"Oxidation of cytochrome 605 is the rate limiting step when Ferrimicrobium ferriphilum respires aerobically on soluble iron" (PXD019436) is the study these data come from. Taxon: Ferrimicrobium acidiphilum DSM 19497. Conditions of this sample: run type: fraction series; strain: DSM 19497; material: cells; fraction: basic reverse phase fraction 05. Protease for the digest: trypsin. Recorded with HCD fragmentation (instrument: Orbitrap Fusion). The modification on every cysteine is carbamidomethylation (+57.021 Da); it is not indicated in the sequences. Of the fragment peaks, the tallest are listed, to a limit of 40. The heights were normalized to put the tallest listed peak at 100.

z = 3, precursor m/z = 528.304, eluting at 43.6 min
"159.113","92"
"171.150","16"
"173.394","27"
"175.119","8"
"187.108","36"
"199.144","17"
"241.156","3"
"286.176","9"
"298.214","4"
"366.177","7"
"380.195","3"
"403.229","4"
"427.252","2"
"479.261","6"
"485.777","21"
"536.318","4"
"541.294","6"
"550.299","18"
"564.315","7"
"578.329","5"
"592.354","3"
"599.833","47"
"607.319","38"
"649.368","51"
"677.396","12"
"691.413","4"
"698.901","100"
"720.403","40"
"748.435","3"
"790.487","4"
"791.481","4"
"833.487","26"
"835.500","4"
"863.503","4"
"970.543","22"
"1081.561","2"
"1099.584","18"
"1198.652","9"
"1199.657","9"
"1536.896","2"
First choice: SVVVVEHLLGFLDR
Estimated probability: 0.99
Modified residues: none
Chemical formula: C73H119N19O20
Calculated mass: 1581.8879 Da
Matched intensity: 89%
Backbone bonds with an ion: 12 of 13
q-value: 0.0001
Protein match: Arginine transport ATP-binding protein ArtM (artM, A0A0D8FQ33)
Position in protein: 185-198
Precursor neutral mass: 1581.890 Da
Peaks accounted for:
a(2)+: 159.113
int VV-CO: 171.150
y(1)+: 175.119
b(2)+: 187.108
int VV: 199.144
b(3)+: 286.176
int VVV: 298.214
int VEH: 366.177
int EHL: 380.195
y(3)+: 403.229
int VVVE: 427.252
int VEHL: 479.261
y(8)++: 485.777
y(9)-H2O++: 541.294
y(4)+: 550.299
y(10)++: 599.833
y(5)+: 607.319
y(11)++: 649.368
y(12)++: 698.901
y(6)+: 720.403
y(13)++: 748.435
y(7)+: 833.487
a(8)+: 835.500
b(8)+: 863.503
y(8)+: 970.543
y(9)+: 1099.584
y(10)+: 1198.652
y(10)+ isotope: 1199.657